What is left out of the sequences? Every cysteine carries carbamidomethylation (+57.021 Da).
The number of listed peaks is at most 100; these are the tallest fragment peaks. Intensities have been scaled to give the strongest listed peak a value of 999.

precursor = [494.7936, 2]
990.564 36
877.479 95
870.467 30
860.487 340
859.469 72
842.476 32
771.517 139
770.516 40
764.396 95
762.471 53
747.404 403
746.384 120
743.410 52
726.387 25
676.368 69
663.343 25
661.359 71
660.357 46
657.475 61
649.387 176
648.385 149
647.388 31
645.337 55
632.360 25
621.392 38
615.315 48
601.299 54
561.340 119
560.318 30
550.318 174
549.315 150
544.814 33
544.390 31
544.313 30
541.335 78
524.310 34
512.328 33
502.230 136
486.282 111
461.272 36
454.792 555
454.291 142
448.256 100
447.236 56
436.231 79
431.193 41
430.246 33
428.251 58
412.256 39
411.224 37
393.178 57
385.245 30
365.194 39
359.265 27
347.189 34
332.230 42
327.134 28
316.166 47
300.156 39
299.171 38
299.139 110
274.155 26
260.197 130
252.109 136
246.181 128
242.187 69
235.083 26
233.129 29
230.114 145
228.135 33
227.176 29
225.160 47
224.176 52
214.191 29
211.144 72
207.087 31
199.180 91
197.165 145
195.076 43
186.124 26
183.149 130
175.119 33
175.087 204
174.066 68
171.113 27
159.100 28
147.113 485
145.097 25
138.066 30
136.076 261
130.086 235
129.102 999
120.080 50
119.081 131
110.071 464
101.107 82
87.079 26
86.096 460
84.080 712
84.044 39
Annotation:
- y1-H2O+, 129.102
- imm. K-NH3, 84.080
- y1+, 147.113
- imm. L/I, 86.096
- y6+, 747.404
- y7+, 860.487
- y1-NH3+, 130.086
- internal ADIW(ox), 502.230
- y2+, 246.181
- y4+, 561.340
- parent-NH3++, 486.282
- y3+, 448.256
- a1+, 101.107
- b5+, 541.335
- b2+, 242.187
- y5+, 676.368
- b4+, 428.251
- b2-H2O+, 224.176
- b6+, 743.410
- b2-NH3+, 225.160
- internal DIW(ox), 431.193
- internal LAD, 300.156
- b4-NH3+, 411.224
- b5-NH3+, 524.310
- y3-H2O+, 430.246
- b7+, 842.476
- y4-NH3+, 544.313
- a2+, 214.191
- b6-NH3+, 726.387
Proposed sequence: KLADIW(ox)VK (confidence 90%)
Modified residues: oxidation on W6
Calculated monoisotopic mass: 987.5753 Da
Precursor mass error: -2.7 ppm
Matched intensity: 47%
Bonds covered: 7 of 7
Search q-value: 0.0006
Measured neutral mass: 987.573 Da
Residues the ladder does not order: none

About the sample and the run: Organism: Prevotella intermedia ATCC 25611 = DSM 20706. Sample details: strain: ATCC 25611. Digestion: trypsin. Instrument of acquisition: Orbitrap Fusion Lumos.